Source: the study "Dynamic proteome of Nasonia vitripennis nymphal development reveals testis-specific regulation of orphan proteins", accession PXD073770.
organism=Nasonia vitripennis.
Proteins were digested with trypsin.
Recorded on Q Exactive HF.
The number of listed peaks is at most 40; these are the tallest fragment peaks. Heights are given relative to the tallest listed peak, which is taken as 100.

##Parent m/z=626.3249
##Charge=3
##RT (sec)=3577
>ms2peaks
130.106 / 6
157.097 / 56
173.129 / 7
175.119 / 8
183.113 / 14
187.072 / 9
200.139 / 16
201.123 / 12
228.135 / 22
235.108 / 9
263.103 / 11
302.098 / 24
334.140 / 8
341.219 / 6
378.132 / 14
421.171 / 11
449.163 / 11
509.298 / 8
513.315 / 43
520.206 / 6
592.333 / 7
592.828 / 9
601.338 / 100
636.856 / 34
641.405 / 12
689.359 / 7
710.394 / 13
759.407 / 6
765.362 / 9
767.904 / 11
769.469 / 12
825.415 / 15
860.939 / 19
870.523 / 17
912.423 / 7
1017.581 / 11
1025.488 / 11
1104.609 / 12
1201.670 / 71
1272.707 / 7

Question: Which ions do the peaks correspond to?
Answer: 175.119 (y1 +R) | 513.315 (y4 +PQL) | 641.405 (y5 +K) | 769.469 (y6 +Q) | 870.523 (y7 +T) | 1017.581 (y8 +F) | 509.298 (y8++) | 1104.609 (y9 +S) | 1201.670 (y10 +P) | 601.338 (y10++) | 1272.707 (y11 +A) | 636.856 (y11++) | 710.394 (y12++ +F) | 767.904 (y13++ +D) | 825.415 (y14++ +D) | 860.939 (y15++ +A) | 157.097 (b2 +GV) | 228.135 (b3 +A) | 592.333 (y10-H2O++) | 592.828 (y10-NH3++) | 200.139 (a3) | 187.072 (internal AD) | 235.108 (internal SF) | 263.103 (internal DF) | 302.098 (internal ADD) | 334.140 (internal DFA) | 378.132 (internal DDF) | 689.359 (internal PSFTQK)

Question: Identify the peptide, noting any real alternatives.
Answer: GVADDFAPSFTQKPQLR
Match confidence: confident
Next best: nothing close

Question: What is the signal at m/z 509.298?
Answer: The peak at m/z 509.298 belongs to y8++, i.e. the last 8 residues (FTQKPQLR), charge 2+.

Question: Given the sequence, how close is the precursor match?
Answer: +2.6 ppm, based on a calculated m/z of 626.3232.

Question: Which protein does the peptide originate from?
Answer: non-specific serine/threonine protein kinase (A0A7M7T6N7), residues 2 to 18 (not unique: other genes encoding it, 9).